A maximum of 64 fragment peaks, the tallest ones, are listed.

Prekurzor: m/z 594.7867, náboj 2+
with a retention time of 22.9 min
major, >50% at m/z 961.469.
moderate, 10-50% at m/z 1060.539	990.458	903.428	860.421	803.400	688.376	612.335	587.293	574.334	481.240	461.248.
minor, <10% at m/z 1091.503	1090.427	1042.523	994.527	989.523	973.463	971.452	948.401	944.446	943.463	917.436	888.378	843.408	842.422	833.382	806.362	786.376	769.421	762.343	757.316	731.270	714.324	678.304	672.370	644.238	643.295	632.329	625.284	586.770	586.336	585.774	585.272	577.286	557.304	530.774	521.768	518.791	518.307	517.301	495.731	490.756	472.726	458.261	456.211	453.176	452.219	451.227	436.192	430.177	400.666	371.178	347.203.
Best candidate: PTSPC(pam)DQEIK [0.90]
PTMs: propionamide on C5 | Molecular formula: C49H81N13O19S | Mass error: +8.1 ppm | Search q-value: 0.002 | Protein: Protein kinase C epsilon type (PRKCE, Q02156) | Organism: Homo sapiens | Peptide ends: one end was not made by the enzyme | Residues the ladder does not order: Q7-K10
Fragment matches:
y(7)++	452.219
y(8)++	495.731
y(4)+	517.301
prec-H2O++	585.774
y(5)+	632.329
y(6)+	806.362
y(7)+	903.428
y(8)+	990.458
y(9)+	1091.503

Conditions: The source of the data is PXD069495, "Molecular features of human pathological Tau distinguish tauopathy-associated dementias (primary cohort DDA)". Taxon: Homo sapiens. Conditions of this sample: material: cerebral cortex; clinical group: chronic traumatic encephalopathy; extract: sarkosyl-insoluble fraction. The protease here was trypsin. Instrument of acquisition: timsTOF Pro.